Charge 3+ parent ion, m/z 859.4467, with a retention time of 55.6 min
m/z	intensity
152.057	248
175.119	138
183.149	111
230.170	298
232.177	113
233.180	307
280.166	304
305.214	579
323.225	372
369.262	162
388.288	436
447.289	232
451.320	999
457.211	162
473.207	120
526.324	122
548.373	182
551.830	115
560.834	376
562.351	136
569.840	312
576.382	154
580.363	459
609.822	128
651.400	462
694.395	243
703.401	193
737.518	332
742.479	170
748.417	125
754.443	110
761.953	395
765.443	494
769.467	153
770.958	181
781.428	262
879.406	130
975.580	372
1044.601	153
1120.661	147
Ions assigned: 305.214: tag ion, 369.262: b1++, 447.289: b3-H3PO4++, 451.320: y1+, 526.324: b5-H3PO4++, 562.351: y2-H2O+, 569.840: b6-H3PO4++, 580.363: y2+, 609.822: b6-H2O++, 651.400: y3+, 737.518: b1+, 748.417: y4-NH3+, 765.443: y4+, 975.580: y6+, 1044.601: y7-H3PO4+
Assignment: (+304.21)-K(+304.21)SS(+79.97)TGSPTS(+79.97)PINAEK(+304.21), more likely than not, 65%; alternatively (+304.21)-K(+304.21)S(+79.97)STGSPTS(+79.97)PINAEK(+304.21), less likely, 15%; alternatively (+304.21)-K(+304.21)SS(+79.97)TGS(+79.97)PTSPINAEK(+304.21), less likely, 10%
These differ only in where the modification sits.
Observed mass: 2575.318 Da

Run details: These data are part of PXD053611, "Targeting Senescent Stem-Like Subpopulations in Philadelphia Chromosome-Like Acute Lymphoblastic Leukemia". Sample from Mus musculus. The study looks for mechanisms of therapeutic escape in CRLF2-rearranged Ph-like acute lymphoblastic leukemia patient-derived xenografts treated in vivo with the JAK inhibitor ruxolitinib. Leukemia cells harvested at five treatment timepoints from two xenograft models were combined in one TMT16 phosphoproteomics pool. The pool was fractionated, and each run is one fraction. The sample: run type: fraction series; material: leukemia cells from xenograft; health: CRLF2-rearranged Ph-like B-cell acute lymphoblastic leukemia; treatment: ruxolitinib in vivo; extract: TiO2 phosphopeptide enrichment; mixed channels: ruxolitinib 0, 3, 7, 28, 56 days in two xenograft models; fraction: 20. Enzyme: trypsin. MS instrument: Q Exactive HF | fragmentation: HCD.